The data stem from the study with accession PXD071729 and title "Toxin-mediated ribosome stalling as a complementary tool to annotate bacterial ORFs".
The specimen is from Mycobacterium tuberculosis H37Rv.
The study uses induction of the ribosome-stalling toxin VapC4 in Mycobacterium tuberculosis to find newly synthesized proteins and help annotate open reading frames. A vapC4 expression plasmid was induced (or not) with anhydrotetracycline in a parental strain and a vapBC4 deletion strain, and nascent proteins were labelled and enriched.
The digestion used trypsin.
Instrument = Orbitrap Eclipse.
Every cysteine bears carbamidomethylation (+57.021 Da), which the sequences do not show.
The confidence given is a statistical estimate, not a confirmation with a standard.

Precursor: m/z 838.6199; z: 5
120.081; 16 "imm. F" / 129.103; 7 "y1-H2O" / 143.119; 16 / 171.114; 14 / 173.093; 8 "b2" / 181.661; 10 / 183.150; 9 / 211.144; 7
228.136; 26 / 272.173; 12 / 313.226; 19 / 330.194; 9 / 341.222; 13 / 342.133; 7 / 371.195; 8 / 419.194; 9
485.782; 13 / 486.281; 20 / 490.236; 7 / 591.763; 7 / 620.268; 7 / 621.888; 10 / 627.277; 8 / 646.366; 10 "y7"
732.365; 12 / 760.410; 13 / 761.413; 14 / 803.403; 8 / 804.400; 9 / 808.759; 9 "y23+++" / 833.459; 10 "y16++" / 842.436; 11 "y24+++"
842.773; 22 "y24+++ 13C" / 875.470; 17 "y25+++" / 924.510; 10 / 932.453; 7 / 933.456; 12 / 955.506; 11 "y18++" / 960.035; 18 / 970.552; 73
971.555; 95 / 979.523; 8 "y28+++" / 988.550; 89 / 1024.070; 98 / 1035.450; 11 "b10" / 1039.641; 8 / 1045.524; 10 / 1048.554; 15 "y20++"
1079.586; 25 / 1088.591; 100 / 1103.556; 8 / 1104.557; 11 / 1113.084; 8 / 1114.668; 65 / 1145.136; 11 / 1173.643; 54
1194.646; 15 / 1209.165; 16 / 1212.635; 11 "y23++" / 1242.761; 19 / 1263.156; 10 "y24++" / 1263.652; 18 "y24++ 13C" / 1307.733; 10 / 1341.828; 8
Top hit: ATEYNNAAEAFAAQLVTAEQSVEDLKTLHDQALSAAAQAK
Match probability: 60%
Also possible: none
Likely interfering peptide: VAGLEAGADDYLVKPFVLAELVAR (3+), giving 171.114 is b2, 228.136 is b3, 341.222 is b4, 1114.668 is y10, 1242.761 is y11, 1341.828 is y12